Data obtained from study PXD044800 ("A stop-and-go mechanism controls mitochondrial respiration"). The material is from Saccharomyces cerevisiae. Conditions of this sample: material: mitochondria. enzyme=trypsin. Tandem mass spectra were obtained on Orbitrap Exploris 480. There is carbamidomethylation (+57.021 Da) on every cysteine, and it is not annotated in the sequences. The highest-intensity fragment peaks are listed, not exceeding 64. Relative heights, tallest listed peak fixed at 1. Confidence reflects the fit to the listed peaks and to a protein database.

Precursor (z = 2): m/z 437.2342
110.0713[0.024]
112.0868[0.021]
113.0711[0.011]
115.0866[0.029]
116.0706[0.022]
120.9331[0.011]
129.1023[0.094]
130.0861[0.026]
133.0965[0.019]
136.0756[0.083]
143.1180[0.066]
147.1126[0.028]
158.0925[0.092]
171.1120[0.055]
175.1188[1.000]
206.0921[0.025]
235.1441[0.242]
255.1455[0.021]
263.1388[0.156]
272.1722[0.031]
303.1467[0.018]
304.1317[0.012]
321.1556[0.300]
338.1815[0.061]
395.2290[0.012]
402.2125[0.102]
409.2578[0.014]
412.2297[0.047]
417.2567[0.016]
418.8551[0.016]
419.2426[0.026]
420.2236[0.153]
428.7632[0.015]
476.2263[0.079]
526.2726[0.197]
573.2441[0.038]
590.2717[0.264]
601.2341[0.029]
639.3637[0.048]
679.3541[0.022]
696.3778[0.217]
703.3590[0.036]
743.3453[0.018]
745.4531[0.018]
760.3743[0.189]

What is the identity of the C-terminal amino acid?
Arginine, written R.

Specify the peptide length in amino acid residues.
It has 8 residues.

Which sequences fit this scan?
1. LGINGM[Oxidation]PR | 99%

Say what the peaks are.
112.0868: Imm-R-NH3
143.1180: a(2)
158.0925: y(1)-NH3
171.1120: b(2)
175.1188: y(1)
255.1455: y(2)-NH3
272.1722: y(2)
412.2297: y(4)-CH4SO
476.2263: y(4)
526.2726: y(5)-CH4SO
573.2441: y(5)-NH3
590.2717: y(5)
696.3778: y(7)-CH4SO
703.3590: y(6)
743.3453: y(7)-NH3
760.3743: y(7)

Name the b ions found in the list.
b2.